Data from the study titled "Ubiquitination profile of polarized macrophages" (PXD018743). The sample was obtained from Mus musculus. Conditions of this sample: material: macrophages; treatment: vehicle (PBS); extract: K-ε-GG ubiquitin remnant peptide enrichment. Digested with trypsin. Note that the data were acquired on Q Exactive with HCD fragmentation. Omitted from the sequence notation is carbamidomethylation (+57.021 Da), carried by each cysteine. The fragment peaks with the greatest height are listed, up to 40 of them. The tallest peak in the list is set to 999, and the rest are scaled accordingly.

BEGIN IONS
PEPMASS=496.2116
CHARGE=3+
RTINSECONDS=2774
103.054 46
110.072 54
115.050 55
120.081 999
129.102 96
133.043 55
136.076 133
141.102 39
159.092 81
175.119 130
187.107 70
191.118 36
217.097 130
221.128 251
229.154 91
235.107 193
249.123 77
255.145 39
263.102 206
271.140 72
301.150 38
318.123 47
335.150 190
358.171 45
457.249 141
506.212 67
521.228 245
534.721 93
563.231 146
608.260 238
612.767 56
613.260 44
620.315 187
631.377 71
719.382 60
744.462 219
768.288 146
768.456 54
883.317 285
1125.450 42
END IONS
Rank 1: FDVK(gg)DCSWCR - confident, 99%
Theoretical neutral mass: 1485.6129 Da; Bonds covered: 8 of 9; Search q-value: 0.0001; Protein: Leucine-zipper-like transcriptional regulator 1 (Lztr1, Q9CQ33); Precursor neutral mass: 1485.613 Da; Order not fixed by the main ion series: F1-D2
Assigned peaks:
175.119  y1
335.150  y2
521.228  y3
608.260  y4
768.288  y5
883.317  y6
1125.450  y7
563.231  y7(2+)
612.767  y8(2+)
263.102  b2
318.123  y2-NH3
235.107  a2
358.171  int. K(gg)D
120.081  F immonium
133.043  C(cam) immonium
159.092  W immonium